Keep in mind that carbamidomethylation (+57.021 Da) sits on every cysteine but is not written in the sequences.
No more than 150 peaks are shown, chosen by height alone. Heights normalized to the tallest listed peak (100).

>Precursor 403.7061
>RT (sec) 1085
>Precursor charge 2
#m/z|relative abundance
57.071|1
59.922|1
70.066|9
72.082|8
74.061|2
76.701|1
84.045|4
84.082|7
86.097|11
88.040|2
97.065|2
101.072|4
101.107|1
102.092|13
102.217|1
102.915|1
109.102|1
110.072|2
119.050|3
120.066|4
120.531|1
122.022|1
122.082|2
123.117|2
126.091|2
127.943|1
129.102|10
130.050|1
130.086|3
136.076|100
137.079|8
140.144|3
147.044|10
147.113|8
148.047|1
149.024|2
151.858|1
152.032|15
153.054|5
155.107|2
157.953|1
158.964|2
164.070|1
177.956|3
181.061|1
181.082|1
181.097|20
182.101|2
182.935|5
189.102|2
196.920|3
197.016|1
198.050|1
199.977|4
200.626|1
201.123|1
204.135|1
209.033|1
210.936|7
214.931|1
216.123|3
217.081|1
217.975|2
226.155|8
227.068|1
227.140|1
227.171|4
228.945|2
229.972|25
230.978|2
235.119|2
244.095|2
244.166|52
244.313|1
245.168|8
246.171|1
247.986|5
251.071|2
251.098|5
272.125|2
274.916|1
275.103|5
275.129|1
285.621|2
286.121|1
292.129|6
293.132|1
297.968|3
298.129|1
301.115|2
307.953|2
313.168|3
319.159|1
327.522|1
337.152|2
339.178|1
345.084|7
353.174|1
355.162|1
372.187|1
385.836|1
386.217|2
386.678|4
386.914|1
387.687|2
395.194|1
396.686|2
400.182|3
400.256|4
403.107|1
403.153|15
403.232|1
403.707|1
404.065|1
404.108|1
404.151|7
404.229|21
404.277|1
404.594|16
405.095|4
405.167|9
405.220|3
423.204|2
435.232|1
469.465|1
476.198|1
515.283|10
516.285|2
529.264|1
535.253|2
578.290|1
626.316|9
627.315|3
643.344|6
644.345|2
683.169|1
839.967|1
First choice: YQDGVPK [99%]
Elemental formula: C36H55N9O12
Error: +0.8 ppm
Explained intensity: 46%
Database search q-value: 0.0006
Taxon: Mus musculus
Observed mass: 805.398 Da
Annotated peaks: 70.066 = immonium P, 72.082 = immonium V, 84.045 = immonium Q-NH3, 84.082 = immonium K-NH3, 88.040 = immonium D, 101.072 = immonium Q, 101.107 = immonium K, 129.102 = y(1)-H2O, 130.086 = y(1)-NH3, 136.076 = immonium Y, 137.079 = immonium Y 13C, 147.113 = y(1), 226.155 = y(2)-H2O, 227.140 = y(2)-NH3, 244.095 = int. QD, 244.166 = y(2), 245.168 = y(2) 13C, 246.171 = y(2) 13C2, 272.125 = int. DGV, 275.103 = b(2)-NH3, 292.129 = b(2), 293.132 = b(2) 13C, 301.115 = int. QDG, 313.168 = y(6)-H2O^2+, 395.194 = parent-NH3^2+, 400.182 = int. QDGV, 400.256 = y(4), 403.707 = parent^2+, 515.283 = y(5), 516.285 = y(5) 13C, 626.316 = y(6)-NH3, 627.315 = y(6)-NH3 13C, 643.344 = y(6), 644.345 = y(6) 13C

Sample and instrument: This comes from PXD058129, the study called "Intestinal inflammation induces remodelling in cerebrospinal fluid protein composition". Species: Mus musculus. Recorded for this sample: material: cerebrospinal fluid; extract: ENRICH-iST bead enrichment. Enzyme: trypsin. The spectra were recorded on Q Exactive.